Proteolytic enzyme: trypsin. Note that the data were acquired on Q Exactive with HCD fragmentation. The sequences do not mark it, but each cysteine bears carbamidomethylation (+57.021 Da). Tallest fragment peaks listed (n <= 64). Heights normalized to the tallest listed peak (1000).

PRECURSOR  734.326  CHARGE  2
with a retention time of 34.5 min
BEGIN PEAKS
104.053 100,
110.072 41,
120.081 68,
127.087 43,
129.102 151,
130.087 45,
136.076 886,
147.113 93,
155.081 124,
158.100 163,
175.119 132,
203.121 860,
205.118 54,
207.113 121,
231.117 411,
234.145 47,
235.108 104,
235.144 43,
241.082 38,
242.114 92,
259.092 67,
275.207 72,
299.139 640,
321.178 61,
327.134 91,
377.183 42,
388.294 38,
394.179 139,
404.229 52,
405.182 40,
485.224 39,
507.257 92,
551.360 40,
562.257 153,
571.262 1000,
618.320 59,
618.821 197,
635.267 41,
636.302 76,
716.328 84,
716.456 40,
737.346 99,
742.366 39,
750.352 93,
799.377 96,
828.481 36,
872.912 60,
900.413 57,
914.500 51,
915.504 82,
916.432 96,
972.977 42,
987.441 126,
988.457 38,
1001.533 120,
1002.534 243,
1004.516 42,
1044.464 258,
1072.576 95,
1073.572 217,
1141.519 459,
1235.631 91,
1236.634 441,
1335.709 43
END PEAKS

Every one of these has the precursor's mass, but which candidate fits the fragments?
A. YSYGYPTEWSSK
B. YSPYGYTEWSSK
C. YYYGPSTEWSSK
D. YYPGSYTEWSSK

D (YYPGSYTEWSSK). b and y ions that find a matching peak: 6 for A, 7 for B, 9 for C and 12 for D.

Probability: 99%
Marked peaks:
| m/z | ion |
|---|---|
| 127.087 | PG-CO internal |
| 129.102 | y1-H2O |
| 130.087 | y1-NH3 |
| 136.076 | imm. Y |
| 147.113 | y1 |
| 155.081 | PG internal |
| 234.145 | y2 |
| 242.114 | PGS internal |
| 299.139 | a2 |
| 321.178 | y3 |
| 327.134 | b2 |
| 485.224 | y8-H2O^2 |
| 507.257 | y4 |
| 562.257 | y10-H2O^2 |
| 571.262 | y10^2 |
| 635.267 | PGSYTE internal |
| 636.302 | y5 |
| 737.346 | y6 |
| 900.413 | y7 |
| 987.441 | y8 |
| 1044.464 | y9 |
| 1141.519 | y10 |
Probable co-eluting peptide: MVYASSFEYLKK/2 at m/z 733.38, with b2 231.117, y2 275.207, y3 388.294, b3 394.179, y4 551.360, y7 914.500, y8 1001.533, y9 1072.576, y10 1235.631